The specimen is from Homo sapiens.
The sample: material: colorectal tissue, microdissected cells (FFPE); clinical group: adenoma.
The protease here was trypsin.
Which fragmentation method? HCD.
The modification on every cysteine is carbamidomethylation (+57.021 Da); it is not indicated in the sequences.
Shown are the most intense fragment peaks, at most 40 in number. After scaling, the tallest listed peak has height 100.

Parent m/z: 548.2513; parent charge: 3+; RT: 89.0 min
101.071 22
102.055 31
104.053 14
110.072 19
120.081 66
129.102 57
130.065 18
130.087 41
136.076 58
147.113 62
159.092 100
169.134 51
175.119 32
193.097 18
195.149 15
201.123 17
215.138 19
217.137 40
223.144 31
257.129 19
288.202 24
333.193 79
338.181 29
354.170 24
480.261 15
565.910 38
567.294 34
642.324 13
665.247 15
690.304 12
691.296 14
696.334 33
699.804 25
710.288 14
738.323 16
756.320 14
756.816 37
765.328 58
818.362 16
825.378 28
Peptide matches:
1. IMRECQEESFWK (high, 99%)
Precursor error: +2.5 ppm
Matched intensity: 66%
Source protein: OCIA domain-containing protein 2 (OCIAD2, Q56VL3)
Residues: 42-53
Taxon: Homo sapiens
Stretches of unproven order: E4-C5
Fragment assignments:
101.071 imm Q
102.055 imm E
104.053 imm M
120.081 imm F
129.102 y1-H2O
130.087 y1-NH3
147.113 y1
159.092 imm W
201.123 b3²⁺
217.137 a2
257.129 b4-NH3²⁺
333.193 y2
480.261 y3
567.294 y4
690.304 b5
691.296 y10-NH3²⁺
696.334 y5
699.804 y10²⁺
756.320 y11-H2O²⁺
756.816 y11-NH3²⁺
765.328 y11²⁺
818.362 b6
825.378 y6